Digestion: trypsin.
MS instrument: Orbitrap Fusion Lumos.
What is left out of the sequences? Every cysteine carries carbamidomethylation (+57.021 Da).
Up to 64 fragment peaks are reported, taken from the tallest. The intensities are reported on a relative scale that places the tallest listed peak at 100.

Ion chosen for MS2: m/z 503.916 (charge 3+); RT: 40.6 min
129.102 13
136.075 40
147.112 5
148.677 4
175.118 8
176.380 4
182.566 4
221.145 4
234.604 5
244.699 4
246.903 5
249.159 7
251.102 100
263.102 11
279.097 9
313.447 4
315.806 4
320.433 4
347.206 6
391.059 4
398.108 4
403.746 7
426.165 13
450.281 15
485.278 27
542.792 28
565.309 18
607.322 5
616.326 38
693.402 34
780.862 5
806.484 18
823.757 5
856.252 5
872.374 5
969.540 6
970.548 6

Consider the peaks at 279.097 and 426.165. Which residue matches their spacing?
A difference of 147.068 is observed; it matches phenylalanine (F), residue mass 147.068.

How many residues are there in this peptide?
Peptide length = 11 residues.

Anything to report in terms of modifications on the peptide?
None to report.

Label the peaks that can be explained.
175.12 -> y1, 450.28 -> y3, 565.31 -> y4, 693.40 -> y5, 347.21 -> y5^2, 806.48 -> y6, 403.75 -> y6^2, 969.54 -> y7, 485.28 -> y7^2, 542.79 -> y8^2, 616.33 -> y9^2, 279.10 -> b2, 426.17 -> b3, 607.32 -> y9-18^2, 251.10 -> a2, 263.10 -> FD internal, 136.08 -> immonium Y, 970.55 -> y7 iso1

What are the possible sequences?
DYFDYIKDKFR
How sure: 0.99

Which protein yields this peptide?
Molecular chaperone HSP90 family-like protein (Fjoh_2572, A5FGS4), residues 470 to 480.